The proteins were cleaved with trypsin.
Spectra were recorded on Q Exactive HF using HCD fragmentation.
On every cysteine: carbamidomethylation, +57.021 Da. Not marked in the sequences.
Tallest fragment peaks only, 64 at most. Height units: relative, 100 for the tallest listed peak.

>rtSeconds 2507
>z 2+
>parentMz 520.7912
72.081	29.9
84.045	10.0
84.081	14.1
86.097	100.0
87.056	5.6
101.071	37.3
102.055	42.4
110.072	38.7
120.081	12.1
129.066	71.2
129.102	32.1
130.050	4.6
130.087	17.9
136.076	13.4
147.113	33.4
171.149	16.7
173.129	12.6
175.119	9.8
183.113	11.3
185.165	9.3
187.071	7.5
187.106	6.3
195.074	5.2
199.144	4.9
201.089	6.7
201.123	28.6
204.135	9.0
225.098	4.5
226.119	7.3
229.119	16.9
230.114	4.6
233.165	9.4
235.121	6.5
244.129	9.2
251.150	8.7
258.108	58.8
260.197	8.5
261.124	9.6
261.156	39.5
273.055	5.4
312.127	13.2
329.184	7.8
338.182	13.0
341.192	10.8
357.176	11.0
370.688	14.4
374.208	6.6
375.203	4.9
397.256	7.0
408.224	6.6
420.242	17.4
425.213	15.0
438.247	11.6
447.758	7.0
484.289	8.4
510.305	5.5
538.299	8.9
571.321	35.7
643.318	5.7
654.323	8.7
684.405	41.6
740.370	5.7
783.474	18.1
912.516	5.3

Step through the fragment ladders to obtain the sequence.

The precursor, m/z 520.7912 with charge state 2+, has neutral mass 1039.568 Da.

y ions: C-terminus first, starting mass water plus a proton (19.018):
y1 147.113: +128.095 = K
y2 260.197: +113.084 = L/I
y3 397.256: +137.059 = H
y4 484.289: +87.033 = S
y5 571.321: +87.032 = S
y6 684.405: +113.084 = L/I
y7 783.474: +99.069 = V
y8 912.516: +129.042 = E
Spacing between the final y ion and MH+: 128.06 = maybe Q, or A + G; order not shown

We read the b series from the N-terminus, starting from a proton (1.007):
b ion 129.066: +128.059 = maybe Q, or A + G; order not shown
b ion 258.108: +129.042 = E
b ion 357.176: +99.068 = V

Putting the steps together: (128.059 Da)EVLSSHLK. This is not a full sequence. L is written for L/I.

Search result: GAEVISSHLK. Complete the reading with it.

GA accounts for the 128.059 gap (calc. 128.059).
Peptide mass: 1039.566 Da (calculated).

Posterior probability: 99%
Interpreted peaks: 147.113 (y1) | 260.197 (y2) | 397.256 (y3) | 484.289 (y4) | 571.321 (y5) | 684.405 (y6) | 783.474 (y7) | 912.516 (y8) | 129.066 (b2) | 258.108 (b3) | 357.176 (b4) | 129.102 (y1-H2O) | 130.087 (y1-NH3) | 447.758 (y8-H2O^2+) | 101.071 (a2) | 230.114 (a3) | 329.184 (a4) | 173.129 (IS-CO internal) | 183.113 (IS-H2O internal) | 201.089 (AE internal) | 201.123 (IS internal) | 225.098 (SH internal) | 229.119 (EV internal) | 251.150 (HL internal) | 338.182 (SHL internal) | 425.213 (ISSH internal) | 72.081 (imm. V) | 84.045 (imm. E-H2O) | 84.081 (imm. K-NH3) | 86.097 (imm. L/I) | 102.055 (imm. E) | 110.072 (imm. H)